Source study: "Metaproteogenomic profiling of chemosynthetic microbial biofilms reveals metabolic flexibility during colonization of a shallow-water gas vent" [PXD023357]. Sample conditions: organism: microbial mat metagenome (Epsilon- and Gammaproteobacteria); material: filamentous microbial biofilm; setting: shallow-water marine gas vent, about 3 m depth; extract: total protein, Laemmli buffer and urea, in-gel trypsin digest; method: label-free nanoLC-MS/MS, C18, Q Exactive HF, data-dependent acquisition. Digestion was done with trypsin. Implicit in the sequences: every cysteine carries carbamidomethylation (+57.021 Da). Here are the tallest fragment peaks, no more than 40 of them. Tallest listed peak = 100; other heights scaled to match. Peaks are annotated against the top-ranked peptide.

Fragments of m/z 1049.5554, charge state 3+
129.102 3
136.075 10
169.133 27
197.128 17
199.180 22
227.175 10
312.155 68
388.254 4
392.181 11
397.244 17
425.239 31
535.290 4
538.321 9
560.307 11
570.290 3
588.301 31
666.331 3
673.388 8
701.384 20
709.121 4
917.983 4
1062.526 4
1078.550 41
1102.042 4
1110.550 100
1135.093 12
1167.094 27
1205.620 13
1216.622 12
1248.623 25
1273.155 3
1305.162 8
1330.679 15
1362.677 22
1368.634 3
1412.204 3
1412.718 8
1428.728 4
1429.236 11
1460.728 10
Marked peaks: 129.10 y1-H2O | 136.08 imm. Y | 169.13 internal PV-CO | 197.13 internal PV | 199.18 a2 | 227.18 b2 | 312.16 internal PVD | 388.25 y3 | 392.18 internal DIY | 425.24 internal IPVD | 535.29 y4 | 538.32 b5 | 588.30 internal PVDIY | 666.33 y5 | 701.38 internal PVDIYL | 917.98 y15++ | 1078.55 y19-CH4SO++ | 1102.04 y19-NH3++ | 1110.55 y19++ | 1135.09 y20-CH4SO++ | 1167.09 y20++ | 1216.62 y21-CH4SO++ | 1248.62 y21++ | 1305.16 y22++ | 1330.68 y23-CH4SO++ | 1362.68 y23++ | 1412.20 y24++ | 1460.73 y25++
Peptide candidates: {"IIPVDIYLPGCAPRPETLQYALMM[+15.9949]LQK": "fairly high"}
Explained intensity: 86%
Backbone bonds with an ion: 11 of 26
Residues the ladder does not order: P9-A12, P13-L22, L25-K27